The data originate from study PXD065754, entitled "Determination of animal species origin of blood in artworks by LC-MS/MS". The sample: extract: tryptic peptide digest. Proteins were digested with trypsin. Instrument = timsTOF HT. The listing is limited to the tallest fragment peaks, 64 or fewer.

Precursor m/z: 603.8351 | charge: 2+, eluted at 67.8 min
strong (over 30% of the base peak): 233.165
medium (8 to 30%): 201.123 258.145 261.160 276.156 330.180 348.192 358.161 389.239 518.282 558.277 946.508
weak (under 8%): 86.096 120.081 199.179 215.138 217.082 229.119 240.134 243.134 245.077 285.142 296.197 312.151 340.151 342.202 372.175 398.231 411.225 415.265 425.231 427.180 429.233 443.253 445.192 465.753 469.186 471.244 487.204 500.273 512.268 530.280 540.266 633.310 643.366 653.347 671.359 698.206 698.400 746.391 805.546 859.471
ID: FISLLDELQ(deam)K (very high, 99%)
Mods: deamidation on Q9
Formula: C56H91N11O18
Cleavages seen: 7 of 9
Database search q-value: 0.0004
Observed mass: 1205.656 Da
What each peak is:
| m/z | ion |
|---|---|
| 276.16 | y2 |
| 389.24 | y3 |
| 518.28 | y4 |
| 633.31 | y5 |
| 746.39 | y6 |
| 859.47 | y7 |
| 946.51 | y8 |
| 261.16 | b2 |
| 348.19 | b3 |
| 258.15 | y2-H2O |
| 500.27 | y4-H2O |
| 330.18 | b3-H2O |
| 233.17 | a2 |
| 201.12 | IS internal |
| 215.14 | EL-CO internal |
| 217.08 | DE-CO internal |
| 229.12 | LD internal |
| 243.13 | EL internal |
| 245.08 | DE internal |
| 340.15 | LDE-H2O internal |
| 342.20 | LLD internal |
| 358.16 | LDE internal |
| 372.18 | ELQ(deam) internal |
| 429.23 | SLLD internal |
| 471.24 | LLDE internal |
| 487.20 | DELQ(deam) internal |
| 86.10 | imm(L/I) |
| 120.08 | imm(F) |